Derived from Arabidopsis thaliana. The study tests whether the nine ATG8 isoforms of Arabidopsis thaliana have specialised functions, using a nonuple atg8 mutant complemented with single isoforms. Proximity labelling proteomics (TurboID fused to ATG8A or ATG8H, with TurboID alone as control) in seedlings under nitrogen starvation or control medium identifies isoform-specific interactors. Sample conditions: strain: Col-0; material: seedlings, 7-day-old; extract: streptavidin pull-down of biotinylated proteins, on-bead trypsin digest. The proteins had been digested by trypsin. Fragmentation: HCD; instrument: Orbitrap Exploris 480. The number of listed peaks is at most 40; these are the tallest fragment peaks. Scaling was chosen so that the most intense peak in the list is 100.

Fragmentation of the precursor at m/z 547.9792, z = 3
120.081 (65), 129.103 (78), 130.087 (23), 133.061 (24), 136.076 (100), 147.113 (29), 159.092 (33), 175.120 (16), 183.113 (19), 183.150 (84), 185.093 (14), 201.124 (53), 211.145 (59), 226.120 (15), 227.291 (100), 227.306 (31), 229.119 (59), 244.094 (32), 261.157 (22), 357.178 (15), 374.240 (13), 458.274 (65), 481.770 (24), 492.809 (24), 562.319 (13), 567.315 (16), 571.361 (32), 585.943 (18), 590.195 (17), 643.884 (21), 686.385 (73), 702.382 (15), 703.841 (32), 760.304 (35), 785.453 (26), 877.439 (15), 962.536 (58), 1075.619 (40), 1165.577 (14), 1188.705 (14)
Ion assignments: {"y1+ +K": 147.113, "y2+ +N": 261.157, "y3+ +L": 374.240, "y5+ +ST": 562.319, "y9+": 962.536, "y9++": 481.770, "y10+ +I": 1075.619, "y11+ +I": 1188.705, "b2+ +LD": 229.119, "b3+ +Q": 357.178, "b5+ +PI": 567.315, "y1-H2O+": 129.103, "y1-NH3+": 130.087, "a2+": 201.124, "imm F": 120.081}
Call: LDQPIILT(-h2o)GFSTLNK
Assignment confidence: 80%
Lower-ranked matches: none